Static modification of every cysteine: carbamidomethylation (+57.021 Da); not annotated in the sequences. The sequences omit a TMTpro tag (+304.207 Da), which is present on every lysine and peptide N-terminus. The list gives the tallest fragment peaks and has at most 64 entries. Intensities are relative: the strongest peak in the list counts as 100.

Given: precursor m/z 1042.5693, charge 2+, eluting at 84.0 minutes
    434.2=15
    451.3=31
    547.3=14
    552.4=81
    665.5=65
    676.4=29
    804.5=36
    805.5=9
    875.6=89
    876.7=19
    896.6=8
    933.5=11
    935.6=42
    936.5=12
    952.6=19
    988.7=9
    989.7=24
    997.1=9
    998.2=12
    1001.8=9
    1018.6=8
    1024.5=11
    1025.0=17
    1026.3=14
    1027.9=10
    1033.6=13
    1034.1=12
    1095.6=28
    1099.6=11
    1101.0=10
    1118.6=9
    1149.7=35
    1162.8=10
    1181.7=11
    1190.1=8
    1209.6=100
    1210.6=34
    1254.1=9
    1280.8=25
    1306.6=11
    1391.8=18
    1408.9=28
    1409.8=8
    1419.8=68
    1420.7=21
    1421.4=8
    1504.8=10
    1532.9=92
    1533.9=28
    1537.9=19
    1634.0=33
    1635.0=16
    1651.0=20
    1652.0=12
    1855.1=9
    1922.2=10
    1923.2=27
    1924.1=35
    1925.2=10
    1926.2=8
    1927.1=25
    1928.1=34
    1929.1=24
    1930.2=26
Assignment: ELEQMCNPIITK (secure)
Elemental formula: C78[13C]14H156N18[15N]4O27S2
Calculated mass: 2083.1303 Da
Precursor error: -3.0 ppm
Intensity explained: 72%
Backbone bonds with an ion: 11 of 11
Explained peaks:
    434.2=15 (b1)
    451.3=31 (y1)
    547.3=14 (b2)
    552.4=81 (y2)
    665.5=65 (y3)
    676.4=29 (b3)
    804.5=36 (b4)
    805.5=9 (b4 iso1)
    875.6=89 (y5)
    876.7=19 (y5 iso1)
    896.6=8 (n/a)
    933.5=11 (n/a)
    935.6=42 (b5)
    936.5=12 (b5 iso1)
    952.6=19 (n/a)
    988.7=9 (n/a)
    989.7=24 (y6)
    997.1=9 (n/a)
    998.2=12 (n/a)
    1001.8=9 (n/a)
    1018.6=8 (n/a)
    1024.5=11 (n/a)
    1025.0=17 (n/a)
    1026.3=14 (n/a)
    1027.9=10 (n/a)
    1033.6=13 (p-18(2+))
    1034.1=12 (n/a)
    1095.6=28 (b6)
    1099.6=11 (n/a)
    1101.0=10 (n/a)
    1118.6=9 (n/a)
    1149.7=35 (y7)
    1162.8=10 (n/a)
    1181.7=11 (a7)
    1190.1=8 (n/a)
    1209.6=100 (b7)
    1210.6=34 (b7 iso1)
    1254.1=9 (n/a)
    1280.8=25 (y8)
    1306.6=11 (b8)
    1391.8=18 (y9-17 or a9)
    1408.9=28 (y9)
    1409.8=8 (y9 iso1)
    1419.8=68 (b9)
    1420.7=21 (b9 iso1)
    1421.4=8 (n/a)
    1504.8=10 (a10)
    1532.9=92 (b10)
    1533.9=28 (b10 iso1)
    1537.9=19 (y10)
    1634.0=33 (b11)
    1635.0=16 (b11 iso1)
    1651.0=20 (y11)
    1652.0=12 (y11 iso1)
    1855.1=9 (n/a)
    1922.2=10 (n/a)
    1923.2=27 (n/a)
    1924.1=35 (n/a)
    1925.2=10 (n/a)
    1926.2=8 (n/a)
    1927.1=25 (n/a)
    1928.1=34 (n/a)
    1929.1=24 (n/a)
    1930.2=26 (n/a)

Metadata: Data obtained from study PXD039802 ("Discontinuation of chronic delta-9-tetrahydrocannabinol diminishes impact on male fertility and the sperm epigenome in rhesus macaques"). The sample comes from Macaca mulatta. Conditions of this sample: run type: fraction series; material: seminal fluid; mixed conditions: pre-THC, moderate THC, heavy THC and post-discontinuation samples plus pooled reference. Proteolysis was carried out with trypsin. Which instrument? Orbitrap Fusion. Low-resolution MS/MS; allow 0.5 m/z on fragment masses.